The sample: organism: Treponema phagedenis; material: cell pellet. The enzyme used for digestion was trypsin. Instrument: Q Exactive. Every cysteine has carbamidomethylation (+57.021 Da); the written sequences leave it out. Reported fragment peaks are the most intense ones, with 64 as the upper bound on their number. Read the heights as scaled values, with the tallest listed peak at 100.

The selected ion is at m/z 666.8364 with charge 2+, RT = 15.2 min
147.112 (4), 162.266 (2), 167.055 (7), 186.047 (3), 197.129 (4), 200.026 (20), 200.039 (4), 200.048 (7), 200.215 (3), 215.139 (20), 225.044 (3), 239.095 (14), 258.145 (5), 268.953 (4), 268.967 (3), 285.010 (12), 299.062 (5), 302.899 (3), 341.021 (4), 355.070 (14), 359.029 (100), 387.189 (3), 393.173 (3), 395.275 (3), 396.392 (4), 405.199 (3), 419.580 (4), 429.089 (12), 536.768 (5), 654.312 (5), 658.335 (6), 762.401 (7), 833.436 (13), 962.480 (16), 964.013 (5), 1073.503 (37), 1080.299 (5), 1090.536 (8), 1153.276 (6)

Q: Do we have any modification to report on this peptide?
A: No, none.

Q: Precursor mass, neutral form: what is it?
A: The expression (m/z − 1.00728) × 2 evaluates to 1331.658 Da.

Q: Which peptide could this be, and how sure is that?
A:
* EIQEATKQEEK | very strong, 99%

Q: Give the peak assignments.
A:
- 147.11: y1
- 405.20: y3
- 762.40: y6
- 833.44: y7
- 962.48: y8
- 1090.54: y9
- 258.15: y2-H2O
- 387.19: y3-H2O
- 1073.50: y9-NH3
- 536.77: y9-H2O²⁺
- 654.31: b6-H2O
- 215.14: a2

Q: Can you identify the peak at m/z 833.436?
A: That peak, m/z 833.436, is y7: the last 7 residues (ATKQEEK), charge 1+.

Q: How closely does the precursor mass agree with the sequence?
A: Compared with the calculated m/z (666.8357), the error amounts to +1.0 ppm.